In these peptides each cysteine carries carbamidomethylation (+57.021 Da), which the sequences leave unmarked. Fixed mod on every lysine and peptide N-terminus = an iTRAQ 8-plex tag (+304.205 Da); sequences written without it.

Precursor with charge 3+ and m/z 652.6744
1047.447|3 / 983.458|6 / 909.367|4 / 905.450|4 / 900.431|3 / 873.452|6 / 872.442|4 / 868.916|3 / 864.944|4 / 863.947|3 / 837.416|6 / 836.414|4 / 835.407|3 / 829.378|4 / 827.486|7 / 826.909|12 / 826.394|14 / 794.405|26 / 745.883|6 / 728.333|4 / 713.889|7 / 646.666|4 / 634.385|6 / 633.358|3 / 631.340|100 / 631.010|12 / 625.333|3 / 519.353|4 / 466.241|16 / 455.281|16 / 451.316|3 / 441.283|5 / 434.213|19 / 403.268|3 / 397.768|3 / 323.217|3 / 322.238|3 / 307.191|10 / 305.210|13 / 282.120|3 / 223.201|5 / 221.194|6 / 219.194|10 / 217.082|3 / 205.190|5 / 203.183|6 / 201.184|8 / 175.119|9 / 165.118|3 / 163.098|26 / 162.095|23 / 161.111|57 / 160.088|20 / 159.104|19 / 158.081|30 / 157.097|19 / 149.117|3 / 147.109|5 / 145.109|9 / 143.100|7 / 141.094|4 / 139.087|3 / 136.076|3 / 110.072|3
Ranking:
1. GKDM[+15.9949]ATFDQYR [0.90]
Chemical formula: C71[13C]14H134N22[15N]2O26S
Theoretical neutral mass: 1955.0032 Da
Cleavages seen: 6 of 10
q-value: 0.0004
Protein's organism: Phaeodactylum tricornutum
Measured neutral mass: 1955.001 Da
Fragment ions:
136.08 → immonium Y
175.12 → y1
305.21 → cleaved tag
397.77 → b2 2+
455.28 → b3 2+
466.24 → y3
631.34 → precursor-CH4SO 3+
646.67 → precursor-H2O 3+
728.33 → y5
745.88 → b8 2+
829.38 → y6
983.46 → y8-CH4SO
1047.45 → y8

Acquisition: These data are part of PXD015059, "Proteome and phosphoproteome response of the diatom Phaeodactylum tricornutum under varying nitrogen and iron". organism=Phaeodactylum tricornutum. Sample conditions: material: cells. Proteins were proteolysed with trypsin. Analysis was carried out on LTQ Orbitrap Velos.